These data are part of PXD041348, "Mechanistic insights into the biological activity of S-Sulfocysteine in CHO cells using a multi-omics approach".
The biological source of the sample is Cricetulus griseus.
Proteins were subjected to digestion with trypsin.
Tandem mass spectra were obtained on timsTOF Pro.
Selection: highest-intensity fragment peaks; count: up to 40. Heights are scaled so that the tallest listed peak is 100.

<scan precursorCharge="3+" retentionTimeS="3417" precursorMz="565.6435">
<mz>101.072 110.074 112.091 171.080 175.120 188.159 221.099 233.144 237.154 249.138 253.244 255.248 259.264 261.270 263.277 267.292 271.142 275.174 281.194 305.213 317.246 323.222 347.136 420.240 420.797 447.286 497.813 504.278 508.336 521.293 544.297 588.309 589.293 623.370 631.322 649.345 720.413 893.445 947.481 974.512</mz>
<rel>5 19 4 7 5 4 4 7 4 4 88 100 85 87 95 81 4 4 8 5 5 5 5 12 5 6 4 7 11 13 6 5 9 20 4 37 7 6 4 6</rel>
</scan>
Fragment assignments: 101.072 (immonium Q) | 305.213 (cleaved tag) | 420.240 (b(1)) | 508.336 (y(2)) | 521.293 (b(2)) | 623.370 (y(3)) | 649.345 (b(3)) | 720.413 (y(4))
Shortlist:
1) [TMTpro]-DTQPASAPDGK[TMTpro]: 90%
Modifications: a TMTpro tag on the N-terminus and a TMTpro tag on K11
Molecular formula: C60[13C]14H121N15[15N]4O25
Monoisotopic mass: 1693.9132 Da
Precursor mass error: -2.7 ppm
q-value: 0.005
Neutral mass: 1693.909 Da
Residues the ladder does not order: P4-A7, G10-K11